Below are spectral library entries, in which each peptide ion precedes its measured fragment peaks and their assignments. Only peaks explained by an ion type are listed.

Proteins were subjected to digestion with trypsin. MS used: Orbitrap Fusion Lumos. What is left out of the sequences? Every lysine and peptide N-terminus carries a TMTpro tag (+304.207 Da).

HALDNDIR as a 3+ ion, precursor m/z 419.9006
  221.640 | 67 <b1^2>
  257.159 | 21 <b2^2>
  271.176 | 5 <y2-NH3>
  288.203 | 100 <y2>
  305.214 | 32 <cleaved tag>
  343.162 | 5 <internal LDN>
  345.104 | 7 <internal DND>
  371.216 | 15 <b4^2>
  414.280 | 17 <a1>
  442.273 | 70 <b1>
  513.310 | 35 <b2>
  517.274 | 20 <y4>
  626.394 | 5 <b3>
  632.298 | 33 <y5>
  745.387 | 22 <y6>
  816.421 | 14 <y7>
Probability correct: 0.99